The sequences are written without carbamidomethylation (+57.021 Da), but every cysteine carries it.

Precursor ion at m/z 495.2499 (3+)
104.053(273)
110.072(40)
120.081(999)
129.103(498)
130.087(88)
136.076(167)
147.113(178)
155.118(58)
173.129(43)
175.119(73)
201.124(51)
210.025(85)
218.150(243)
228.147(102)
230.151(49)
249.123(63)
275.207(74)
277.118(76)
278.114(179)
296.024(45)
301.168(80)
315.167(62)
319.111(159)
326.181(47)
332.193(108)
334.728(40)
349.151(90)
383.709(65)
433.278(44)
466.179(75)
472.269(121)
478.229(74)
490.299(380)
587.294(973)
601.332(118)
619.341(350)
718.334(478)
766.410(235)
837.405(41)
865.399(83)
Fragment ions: [(104.053, "immonium M"), (120.081, "immonium F"), (129.103, "y1-H2O"), (130.087, "y1-NH3"), (147.113, "y1"), (228.147, "b2"), (230.151, "internal TK"), (249.123, "internal FE-CO"), (275.207, "y2"), (277.118, "internal FE"), (301.168, "y6-H2O(2+)"), (383.709, "y7(2+)"), (433.278, "y4"), (472.269, "b4"), (490.299, "y5"), (587.294, "b5"), (601.332, "y6-H2O"), (619.341, "y6"), (718.334, "b6"), (766.410, "y7"), (837.405, "a7"), (865.399, "b7")]
Putative peptide: RAPFDMFEGGTKK (confidence 99%)
Chemical formula: C66H102N18O19S
Precursor error: -0.7 ppm
Cleavages seen: 9 of 12
Protein: Heat shock protein 90 (HSP2, D7FJU9)
Location: 327-339
Organism: Ectocarpus siliculosus
Neutral mass: 1482.728 Da

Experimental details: This one is from Ectocarpus siliculosus. Conditions of this sample: strain: Ec32; material: histones from isolated nuclei; extract: acid-extracted histones, SDS-PAGE gel band, protease digest. The digesting enzyme was trypsin. Acquisition details: instrument Q Exactive HF-X, fragmentation HCD.